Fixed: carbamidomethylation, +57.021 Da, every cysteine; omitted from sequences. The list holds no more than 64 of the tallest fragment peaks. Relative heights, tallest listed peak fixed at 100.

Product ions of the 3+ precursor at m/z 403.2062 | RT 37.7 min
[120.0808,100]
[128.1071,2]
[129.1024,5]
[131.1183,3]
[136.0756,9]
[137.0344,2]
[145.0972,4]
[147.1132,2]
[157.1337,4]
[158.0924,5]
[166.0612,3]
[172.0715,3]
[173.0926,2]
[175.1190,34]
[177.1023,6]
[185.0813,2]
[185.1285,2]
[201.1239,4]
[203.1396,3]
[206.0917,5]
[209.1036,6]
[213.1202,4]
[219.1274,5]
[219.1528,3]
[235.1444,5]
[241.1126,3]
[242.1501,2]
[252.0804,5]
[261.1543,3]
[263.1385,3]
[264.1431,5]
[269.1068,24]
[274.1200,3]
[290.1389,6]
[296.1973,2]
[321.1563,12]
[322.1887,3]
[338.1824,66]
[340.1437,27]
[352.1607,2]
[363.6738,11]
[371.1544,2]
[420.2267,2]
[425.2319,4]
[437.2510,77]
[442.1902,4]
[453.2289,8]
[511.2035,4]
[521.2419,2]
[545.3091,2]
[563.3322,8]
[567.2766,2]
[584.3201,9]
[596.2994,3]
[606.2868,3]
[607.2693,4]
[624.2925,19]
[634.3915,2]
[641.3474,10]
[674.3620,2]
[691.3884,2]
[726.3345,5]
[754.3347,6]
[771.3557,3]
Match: MHAINGFVYR
Confidence: firm, 99%
Lower-ranked matches: none found
Molecular formula: C55H82N16O13S
Mass error: -0.0 ppm
Bond coverage: 8 of 9
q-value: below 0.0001
Taxon: Dicentrarchus labrax
Measured neutral mass: 1206.597 Da
Stretches of unproven order: M1-H2
Labelled peaks:
[120.0808,100] = imm. F
[128.1071,2] = unassigned
[129.1024,5] = unassigned
[131.1183,3] = unassigned
[136.0756,9] = imm. Y
[137.0344,2] = unassigned
[145.0972,4] = unassigned
[147.1132,2] = unassigned
[157.1337,4] = int(AI-CO)
[158.0924,5] = y1-NH3+
[166.0612,3] = unassigned
[172.0715,3] = int(NG)
[173.0926,2] = unassigned
[175.1190,34] = y1+
[177.1023,6] = unassigned
[185.0813,2] = unassigned
[185.1285,2] = int(AI)
[201.1239,4] = unassigned
[203.1396,3] = unassigned
[206.0917,5] = unassigned
[209.1036,6] = int(HA)
[213.1202,4] = unassigned
[219.1274,5] = y3++
[219.1528,3] = unassigned
[235.1444,5] = int(VY-CO)
[241.1126,3] = a2+
[242.1501,2] = unassigned
[252.0804,5] = unassigned
[261.1543,3] = unassigned
[263.1385,3] = int(VY)
[264.1431,5] = unassigned
[269.1068,24] = b2+
[274.1200,3] = unassigned
[290.1389,6] = unassigned
[296.1973,2] = unassigned
[321.1563,12] = y2-NH3+
[322.1887,3] = int(HAI)
[338.1824,66] = y2+
[340.1437,27] = b3+
[352.1607,2] = unassigned
[363.6738,11] = unassigned
[371.1544,2] = unassigned
[420.2267,2] = y3-NH3+
[425.2319,4] = a4+
[437.2510,77] = y3+
[442.1902,4] = unassigned
[453.2289,8] = b4+
[511.2035,4] = unassigned
[521.2419,2] = unassigned
[545.3091,2] = unassigned
[563.3322,8] = unassigned
[567.2766,2] = b5+
[584.3201,9] = y4+
[596.2994,3] = a6+
[606.2868,3] = b6-H2O+
[607.2693,4] = b6-NH3+
[624.2925,19] = b6+
[634.3915,2] = unassigned
[641.3474,10] = y5+
[674.3620,2] = unassigned
[691.3884,2] = unassigned
[726.3345,5] = unassigned
[754.3347,6] = b7-NH3+
[771.3557,3] = b7+

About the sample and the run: The sample is from Dicentrarchus labrax. Sample details: material: blood serum. Peptides were produced with trypsin as the protease. The data come from Orbitrap Exploris 480.